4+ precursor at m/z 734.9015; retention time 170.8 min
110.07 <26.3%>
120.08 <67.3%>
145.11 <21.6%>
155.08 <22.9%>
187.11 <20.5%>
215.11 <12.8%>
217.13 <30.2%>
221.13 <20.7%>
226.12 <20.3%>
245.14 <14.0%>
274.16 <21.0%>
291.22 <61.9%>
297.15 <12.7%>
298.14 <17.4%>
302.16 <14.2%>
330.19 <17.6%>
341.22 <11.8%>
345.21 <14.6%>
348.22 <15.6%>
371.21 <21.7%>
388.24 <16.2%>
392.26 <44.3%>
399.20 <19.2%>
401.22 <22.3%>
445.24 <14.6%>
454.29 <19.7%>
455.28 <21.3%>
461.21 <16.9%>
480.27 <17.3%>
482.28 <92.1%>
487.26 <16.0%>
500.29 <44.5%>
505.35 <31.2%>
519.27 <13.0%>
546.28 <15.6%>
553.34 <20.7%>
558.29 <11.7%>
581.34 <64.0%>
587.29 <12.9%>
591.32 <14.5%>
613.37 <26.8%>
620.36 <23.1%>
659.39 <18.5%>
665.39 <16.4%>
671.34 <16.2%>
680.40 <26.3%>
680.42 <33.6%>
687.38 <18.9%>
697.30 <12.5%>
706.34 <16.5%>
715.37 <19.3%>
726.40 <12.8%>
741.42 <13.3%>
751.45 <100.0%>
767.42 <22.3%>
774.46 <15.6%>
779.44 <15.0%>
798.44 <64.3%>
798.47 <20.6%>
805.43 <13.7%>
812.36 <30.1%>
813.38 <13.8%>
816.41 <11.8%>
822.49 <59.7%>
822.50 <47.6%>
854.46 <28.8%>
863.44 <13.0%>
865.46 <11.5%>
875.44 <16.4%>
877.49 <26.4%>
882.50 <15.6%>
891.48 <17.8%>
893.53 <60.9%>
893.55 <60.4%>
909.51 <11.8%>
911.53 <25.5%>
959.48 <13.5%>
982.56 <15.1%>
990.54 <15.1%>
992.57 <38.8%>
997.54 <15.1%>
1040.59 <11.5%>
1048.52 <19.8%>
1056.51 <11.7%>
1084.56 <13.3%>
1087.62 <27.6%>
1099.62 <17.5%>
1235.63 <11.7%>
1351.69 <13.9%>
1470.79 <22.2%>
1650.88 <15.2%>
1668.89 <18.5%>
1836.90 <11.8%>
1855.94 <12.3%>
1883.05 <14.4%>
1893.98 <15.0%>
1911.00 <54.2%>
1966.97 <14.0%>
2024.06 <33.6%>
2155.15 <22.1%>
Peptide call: [iTRAQ4plex]-QQVIQGLAALLGDSSSHPLPDFAGVK[iTRAQ4plex], 90%
Elemental formula: C126[13C]6H214N34[15N]2O39
Error: -8.2 ppm
Bonds covered: 11 of 25
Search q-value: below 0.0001
Neutral mass: 2935.577 Da
Peaks accounted for: 482.28 is b3-H2O, 120.08 is Imm-F, 291.22 is y1, 893.53 is b7-H2O, 500.29 is b3, 1087.62 is y9, 613.37 is b4, 877.49 is y7, 110.07 is Imm-H, 911.53 is b7, 401.22 is b2, 798.47 is b6, 665.39 is y5, 982.56 is b8, 741.42 is b5, 341.22 is internal QVI

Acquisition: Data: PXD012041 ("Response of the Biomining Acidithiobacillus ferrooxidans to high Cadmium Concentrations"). Taxonomy: Acidithiobacillus ferrooxidans ATCC 53993. The proteins underwent trypsin digestion. Mass spectrometer: TripleTOF 5600.